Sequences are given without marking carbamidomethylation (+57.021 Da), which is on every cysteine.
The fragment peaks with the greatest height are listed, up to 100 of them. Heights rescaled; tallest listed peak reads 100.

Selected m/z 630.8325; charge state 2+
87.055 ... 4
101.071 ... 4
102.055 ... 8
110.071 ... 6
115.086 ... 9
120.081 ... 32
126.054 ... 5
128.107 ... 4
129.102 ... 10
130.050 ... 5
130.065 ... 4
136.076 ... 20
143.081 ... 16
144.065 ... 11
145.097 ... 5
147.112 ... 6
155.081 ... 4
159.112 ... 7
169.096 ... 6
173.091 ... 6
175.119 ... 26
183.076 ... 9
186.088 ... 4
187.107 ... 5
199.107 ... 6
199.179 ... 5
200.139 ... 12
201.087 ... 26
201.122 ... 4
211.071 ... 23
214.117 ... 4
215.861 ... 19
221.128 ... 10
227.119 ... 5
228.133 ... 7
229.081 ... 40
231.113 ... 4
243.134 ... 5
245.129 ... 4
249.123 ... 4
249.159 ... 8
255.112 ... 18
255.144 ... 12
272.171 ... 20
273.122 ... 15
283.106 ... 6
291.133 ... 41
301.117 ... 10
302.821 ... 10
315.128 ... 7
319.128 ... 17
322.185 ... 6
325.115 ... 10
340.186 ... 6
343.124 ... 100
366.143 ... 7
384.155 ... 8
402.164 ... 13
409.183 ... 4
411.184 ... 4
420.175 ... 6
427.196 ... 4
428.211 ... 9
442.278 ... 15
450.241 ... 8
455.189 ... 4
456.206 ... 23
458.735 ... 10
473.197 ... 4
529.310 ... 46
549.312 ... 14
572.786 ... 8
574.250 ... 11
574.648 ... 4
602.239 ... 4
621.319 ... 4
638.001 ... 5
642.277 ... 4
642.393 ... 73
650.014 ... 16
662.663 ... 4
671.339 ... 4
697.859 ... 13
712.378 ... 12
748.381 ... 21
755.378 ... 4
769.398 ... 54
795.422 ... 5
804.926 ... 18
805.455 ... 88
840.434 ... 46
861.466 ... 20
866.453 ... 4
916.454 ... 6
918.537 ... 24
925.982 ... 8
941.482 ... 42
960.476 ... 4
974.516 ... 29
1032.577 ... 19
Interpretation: [Acetyl]-DANLYISGLPR
P(correct): 70%
Other candidates: none close
Measured neutral mass: 1259.650 Da
Peak labels:
mz,ion
175.119,y1
272.171,y2
442.278,y4
529.310,y5
642.393,y6
805.455,y7
918.537,y8
1032.577,y9
229.081,b2
343.124,b3
456.206,b4
255.144,y2-NH3
211.071,b2-H2O
325.115,b3-H2O
602.239,b5-NH3
130.050,a1
201.087,a2
315.128,a3
428.211,a4
186.088,int. AN
200.139,int. NL-CO
201.122,int. IS
228.133,int. NL
87.055,imm(N)
136.076,imm(Y)

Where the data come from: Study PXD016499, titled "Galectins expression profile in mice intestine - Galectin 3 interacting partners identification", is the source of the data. Sample: Mus musculus. Recorded for this sample: strain: C57BL/6; material: jejunum enterocytes. The peptides result from digestion with trypsin. MS2 fragmentation method: HCD.